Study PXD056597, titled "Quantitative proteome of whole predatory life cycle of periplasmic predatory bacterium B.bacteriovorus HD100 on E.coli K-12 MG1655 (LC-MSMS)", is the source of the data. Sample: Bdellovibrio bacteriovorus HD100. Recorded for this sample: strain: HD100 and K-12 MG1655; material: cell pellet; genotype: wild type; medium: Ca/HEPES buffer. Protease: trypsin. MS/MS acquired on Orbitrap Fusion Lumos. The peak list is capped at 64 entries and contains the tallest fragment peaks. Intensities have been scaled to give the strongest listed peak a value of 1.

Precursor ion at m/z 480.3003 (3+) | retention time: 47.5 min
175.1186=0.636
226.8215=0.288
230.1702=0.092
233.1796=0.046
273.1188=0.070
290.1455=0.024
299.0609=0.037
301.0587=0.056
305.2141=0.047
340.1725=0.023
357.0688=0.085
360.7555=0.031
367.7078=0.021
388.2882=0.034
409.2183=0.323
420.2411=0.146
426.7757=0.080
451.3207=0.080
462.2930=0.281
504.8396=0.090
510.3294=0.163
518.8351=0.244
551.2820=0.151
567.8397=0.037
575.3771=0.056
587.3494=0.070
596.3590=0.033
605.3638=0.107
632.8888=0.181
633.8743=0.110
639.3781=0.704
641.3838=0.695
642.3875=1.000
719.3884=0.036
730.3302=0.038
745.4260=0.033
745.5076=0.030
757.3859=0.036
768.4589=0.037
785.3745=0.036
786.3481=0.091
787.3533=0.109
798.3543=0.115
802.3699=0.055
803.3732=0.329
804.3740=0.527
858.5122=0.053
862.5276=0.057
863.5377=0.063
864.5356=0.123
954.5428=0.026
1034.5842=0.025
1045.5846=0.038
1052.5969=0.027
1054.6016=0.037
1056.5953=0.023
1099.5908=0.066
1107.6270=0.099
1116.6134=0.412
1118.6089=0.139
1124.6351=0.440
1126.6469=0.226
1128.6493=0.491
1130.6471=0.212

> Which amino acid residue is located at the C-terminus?
Arginine [R].

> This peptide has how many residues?
The peptide is 7 residues long.

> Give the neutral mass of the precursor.
By the relation M = (m/z − 1.00728) × 3, M is 1437.879 Da.

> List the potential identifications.
[+304.2071]-DK[+304.2071]AILDR, very high

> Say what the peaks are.
175.12 → y1
290.15 → y2
587.35 → y5
510.33 → y6(2+)
420.24 → b1
426.78 → b2(2+)
462.29 → b3(2+)
518.84 → b4(2+)
575.38 → b5(2+)
632.89 → b6(2+)
273.12 → y2-NH3
305.21 → tag ion

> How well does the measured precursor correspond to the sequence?
Error in ppm: -0.7 (calculated m/z 480.3006).

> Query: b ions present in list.
b1, b2, b3, b4, b5 and b6.

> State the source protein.
PLD phosphodiesterase domain-containing protein (Bd1257, Q6MNJ6), residues 395 to 401.

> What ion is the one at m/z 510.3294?
m/z 510.3294: y6(2+), the last 6 residues (KAILDR), charge 2+.